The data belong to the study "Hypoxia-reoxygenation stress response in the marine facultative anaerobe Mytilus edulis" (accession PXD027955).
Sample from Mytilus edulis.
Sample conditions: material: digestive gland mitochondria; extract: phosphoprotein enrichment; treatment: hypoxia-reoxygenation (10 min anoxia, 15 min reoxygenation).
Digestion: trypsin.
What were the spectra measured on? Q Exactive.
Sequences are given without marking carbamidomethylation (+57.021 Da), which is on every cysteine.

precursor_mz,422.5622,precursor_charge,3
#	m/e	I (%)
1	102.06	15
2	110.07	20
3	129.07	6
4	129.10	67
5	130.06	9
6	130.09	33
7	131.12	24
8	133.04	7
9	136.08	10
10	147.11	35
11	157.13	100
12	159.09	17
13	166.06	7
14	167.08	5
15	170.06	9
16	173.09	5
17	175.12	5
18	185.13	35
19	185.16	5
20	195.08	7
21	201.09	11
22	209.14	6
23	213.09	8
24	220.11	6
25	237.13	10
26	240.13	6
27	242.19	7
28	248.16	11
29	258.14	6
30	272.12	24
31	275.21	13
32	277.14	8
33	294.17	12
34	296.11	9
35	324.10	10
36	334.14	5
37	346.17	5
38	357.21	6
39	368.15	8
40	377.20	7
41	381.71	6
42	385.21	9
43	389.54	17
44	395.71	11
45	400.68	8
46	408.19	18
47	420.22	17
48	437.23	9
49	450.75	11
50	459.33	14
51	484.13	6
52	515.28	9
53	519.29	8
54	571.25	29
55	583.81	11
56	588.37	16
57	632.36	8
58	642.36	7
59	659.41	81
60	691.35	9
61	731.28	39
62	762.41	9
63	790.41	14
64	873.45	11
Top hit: VHRPGWGVTEK 0.99
Calculated mass: 1264.6677 Da
Precursor mass error: -2.3 ppm
Source protein: SLC30A5_7 (MEDL_24828, A0A8S3RVP8)
Residues: 10-20
Measured neutral mass: 1264.665 Da
Order taken from the database: P4-G7, T9-E10
Annotated peaks: 102.06 (Imm-E), 110.07 (Imm-H), 129.10 (y(1)-H2O), 130.09 (y(1)-NH3), 147.11 (y(1)), 159.09 (Imm-W), 209.14 (a(2)), 237.13 (b(2)), 258.14 (y(2)-H2O), 377.20 (y(3)), 389.54 (y(10)+++), 395.71 (b(7)++), 437.23 (y(8)++), 515.28 (y(9)++), 583.81 (y(10)++), 762.41 (a(7)), 790.41 (b(7)), 873.45 (y(8))